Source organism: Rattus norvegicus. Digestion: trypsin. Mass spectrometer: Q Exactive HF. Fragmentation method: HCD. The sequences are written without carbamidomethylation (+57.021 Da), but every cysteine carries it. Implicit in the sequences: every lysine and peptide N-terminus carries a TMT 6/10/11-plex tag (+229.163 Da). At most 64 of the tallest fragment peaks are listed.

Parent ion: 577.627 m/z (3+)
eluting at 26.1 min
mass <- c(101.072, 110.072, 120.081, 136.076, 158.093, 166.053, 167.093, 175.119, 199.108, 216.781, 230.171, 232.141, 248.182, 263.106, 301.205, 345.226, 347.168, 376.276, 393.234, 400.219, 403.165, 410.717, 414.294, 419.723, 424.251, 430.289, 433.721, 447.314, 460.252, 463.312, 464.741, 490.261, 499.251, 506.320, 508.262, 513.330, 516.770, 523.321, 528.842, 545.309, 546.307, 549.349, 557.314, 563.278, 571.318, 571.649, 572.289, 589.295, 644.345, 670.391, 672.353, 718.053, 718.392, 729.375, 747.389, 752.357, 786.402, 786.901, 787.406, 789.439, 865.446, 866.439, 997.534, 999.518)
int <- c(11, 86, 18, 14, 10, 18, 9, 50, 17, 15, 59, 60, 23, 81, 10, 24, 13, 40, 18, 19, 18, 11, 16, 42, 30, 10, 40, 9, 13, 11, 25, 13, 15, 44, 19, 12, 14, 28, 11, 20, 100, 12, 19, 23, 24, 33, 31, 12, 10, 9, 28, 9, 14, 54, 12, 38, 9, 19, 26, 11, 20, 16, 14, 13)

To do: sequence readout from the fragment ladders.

Taking the precursor at m/z 577.627 with its charge of 3+, we get a neutral mass of 1729.859 Da.

The y ions, taken from the C-terminus, build up from water plus a proton (19.018):
y1 175.119: +156.101 = R
y2 232.141: +57.022 = G
y3 347.168: +115.027 = D
y4 460.252: +113.084 = L/I
y5 589.295: +129.043 = E
y6 752.357: +163.062 = Y
y7 865.446: +113.089 = L/I
From the last y ion to the intact peptide (MH+): 865.42 = a stretch of undetermined residues

b ions read from the N-terminal end; the starting point is a proton (1.007):
b(n) 672.353: +671.346 = a stretch of undetermined residues
b(n) 729.375: +57.022 = G
b(n) 866.439: +137.064 = H

From these steps alone: [gap 671.346]GHLYELDGR. L stands for leucine or isoleucine, which have the same mass.

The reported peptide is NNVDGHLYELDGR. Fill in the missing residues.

671.346: (+229.16)-NNVD, 671.344 by calculation
Whole peptide: calculated 1729.859 Da, measured 1729.859.

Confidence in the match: near certain
Marked peaks:
110.07,Imm-H
136.08,Imm-Y
158.09,y1-NH3
175.12,y1
230.17,intact tag
232.14,y2
347.17,y3
433.72,b6++
460.25,y4
490.26,b7++
563.28,b8-NH3++
589.30,y5
672.35,b4
729.38,b5
752.36,y6
865.45,y7
866.44,b6